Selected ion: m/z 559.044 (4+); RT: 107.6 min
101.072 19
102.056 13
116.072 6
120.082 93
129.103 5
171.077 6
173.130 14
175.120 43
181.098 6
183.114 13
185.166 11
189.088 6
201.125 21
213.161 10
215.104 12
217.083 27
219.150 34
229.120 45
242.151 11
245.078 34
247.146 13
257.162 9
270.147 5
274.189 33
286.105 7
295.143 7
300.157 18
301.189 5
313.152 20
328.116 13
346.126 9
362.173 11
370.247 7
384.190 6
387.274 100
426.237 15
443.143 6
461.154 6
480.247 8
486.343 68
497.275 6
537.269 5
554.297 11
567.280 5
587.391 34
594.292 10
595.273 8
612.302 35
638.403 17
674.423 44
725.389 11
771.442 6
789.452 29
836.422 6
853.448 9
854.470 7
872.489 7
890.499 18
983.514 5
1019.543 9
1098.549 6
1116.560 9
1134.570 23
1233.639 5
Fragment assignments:
  175.12 y1
  274.19 y2
  387.27 y3
  486.34 y4
  587.39 y5
  674.42 y6
  789.45 y7
  890.50 y8
  1019.54 y9
  1134.57 y10
  1233.64 y11
  229.12 b2
  300.16 b3
  612.30 b6
  725.39 b7
  853.45 b8
  257.16 y2-NH3
  370.25 y3-NH3
  771.44 y7-H2O
  872.49 y8-H2O
  1116.56 y10-H2O
  480.25 b5-H2O
  594.29 b6-H2O
  595.27 b6-NH3
  836.42 b8-NH3
  201.13 a2
  171.08 internal ST-H2O
  185.17 internal VL-CO
  189.09 internal ST
  213.16 internal VL
  215.10 internal VN[+0.9840]
  217.08 internal TD
  219.15 internal FV-CO
  242.15 internal LQ
  245.08 internal N[+0.9840]E
  247.15 internal FV
  270.15 internal APT
  295.14 internal PTN-H2O
  313.15 internal PTN
  328.12 internal N[+0.9840]ET-H2O
  346.13 internal N[+0.9840]ET
  362.17 internal FVN[+0.9840]
  384.19 internal APTN
  426.24 internal PTNL
  461.15 internal N[+0.9840]ETD
  554.30 internal PTNLQ
  101.07 imm Q
  102.06 imm E
  120.08 imm F
Proposed sequence: LDAPTNLQFVN[+0.9840]ETDSTVLVR
Confidence: almost certain
PTMs: deamidation on N11; Elemental formula: C97H157N25O35; Monoisotopic mass: 2232.1274 Da; From protein: Fibronectin (FN1, P02751); Protein positions: 997-1016; Organism: Homo sapiens; Order taken from the database: L1-D2, P4-N6

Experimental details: Derived from Homo sapiens. Cell-derived extracellular matrix decellularized, digested and analysed by multidimensional LC-MS/MS on a Q Exactive, with TMT 6-plex/7-plex isobaric labelling for quantitation. The sample: material: cell-derived extracellular matrix. The protease used was trypsin. For these spectra the fragmentation method was HCD.